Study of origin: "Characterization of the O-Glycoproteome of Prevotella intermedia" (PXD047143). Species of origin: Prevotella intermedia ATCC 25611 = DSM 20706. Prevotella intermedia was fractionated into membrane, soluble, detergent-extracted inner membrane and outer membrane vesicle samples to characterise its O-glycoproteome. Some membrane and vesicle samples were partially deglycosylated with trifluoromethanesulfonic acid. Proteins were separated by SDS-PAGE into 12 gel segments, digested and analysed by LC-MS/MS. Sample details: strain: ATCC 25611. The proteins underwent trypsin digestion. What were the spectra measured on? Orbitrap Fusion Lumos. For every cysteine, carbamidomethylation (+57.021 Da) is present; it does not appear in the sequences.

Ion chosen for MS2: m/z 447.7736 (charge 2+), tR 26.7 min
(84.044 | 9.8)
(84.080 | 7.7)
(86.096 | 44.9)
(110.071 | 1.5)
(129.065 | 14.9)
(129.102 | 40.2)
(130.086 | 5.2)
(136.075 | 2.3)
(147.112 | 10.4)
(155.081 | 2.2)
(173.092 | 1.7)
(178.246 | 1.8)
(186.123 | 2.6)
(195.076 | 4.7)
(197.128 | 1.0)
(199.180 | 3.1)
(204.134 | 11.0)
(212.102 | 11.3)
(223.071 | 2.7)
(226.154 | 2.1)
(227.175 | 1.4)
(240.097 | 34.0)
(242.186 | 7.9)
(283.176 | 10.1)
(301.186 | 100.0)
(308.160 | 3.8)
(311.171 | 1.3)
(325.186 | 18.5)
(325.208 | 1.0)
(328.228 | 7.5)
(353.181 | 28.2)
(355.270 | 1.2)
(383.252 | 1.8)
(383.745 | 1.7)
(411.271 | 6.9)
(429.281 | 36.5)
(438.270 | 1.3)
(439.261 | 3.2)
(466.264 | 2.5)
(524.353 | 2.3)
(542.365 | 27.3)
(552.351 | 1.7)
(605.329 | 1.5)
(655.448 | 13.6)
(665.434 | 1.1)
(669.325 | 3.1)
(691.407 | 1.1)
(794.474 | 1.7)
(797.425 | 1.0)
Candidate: (pyro)-QQILKPGK
Reliability: almost certain
Share of listed intensity explained: 90% | Bonds covered: 6 of 7 | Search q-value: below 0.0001 | Neutral mass: 893.533 Da | Residues whose order the peaks leave open: Q1-Q2
Labelled peaks: 84.044 a(1), 84.080 immonium K-NH3, 86.096 immonium L/I, 129.102 y(1)-H2O, 130.086 y(1)-NH3, 147.112 y(1), 155.081 PG internal, 186.123 y(2)-H2O, 199.180 IL-CO internal, 204.134 y(2), 212.102 a(2), 223.071 b(2)-NH3, 226.154 KP internal, 227.175 IL internal, 240.097 b(2), 242.186 LK internal, 283.176 y(3)-H2O, 301.186 y(3), 325.186 a(3), 328.228 y(6)++, 353.181 b(3), 355.270 ILK internal, 383.745 y(7)-NH3++, 411.271 y(4)-H2O, 429.281 y(4), 438.270 a(4), 439.261 p-NH3++, 466.264 b(4), 542.365 y(5), 655.448 y(6), 691.407 b(6)